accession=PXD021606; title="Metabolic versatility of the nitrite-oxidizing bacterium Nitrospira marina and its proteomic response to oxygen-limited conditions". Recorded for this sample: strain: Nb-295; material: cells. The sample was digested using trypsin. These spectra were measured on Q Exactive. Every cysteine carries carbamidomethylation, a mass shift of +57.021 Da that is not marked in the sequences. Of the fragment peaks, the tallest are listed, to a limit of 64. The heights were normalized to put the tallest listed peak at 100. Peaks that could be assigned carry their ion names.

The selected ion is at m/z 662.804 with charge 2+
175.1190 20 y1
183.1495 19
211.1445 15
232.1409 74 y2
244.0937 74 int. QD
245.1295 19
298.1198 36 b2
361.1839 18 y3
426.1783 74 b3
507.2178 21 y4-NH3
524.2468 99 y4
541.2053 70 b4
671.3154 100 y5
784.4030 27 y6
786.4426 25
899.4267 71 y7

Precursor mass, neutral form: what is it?
Subtract 1.00728 from the m/z and multiply the result by 2: 1323.593 Da.

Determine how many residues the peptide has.
It has 10 residues.

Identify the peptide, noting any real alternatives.
(pyro)-QWQDLFYEGR
Certainty: confident

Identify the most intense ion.
m/z 671.3154 is assigned as y5, that is, the last 5 residues (FYEGR), charge 1+.

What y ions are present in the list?
y1, y2, y3, y4, y5, y6 and y7.

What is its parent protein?
Acetolactate synthase (ilvI, A0A0K2G8J7, Nitrospira moscoviensis), residues 482 to 491 (not unique: other genes encoding it, 1).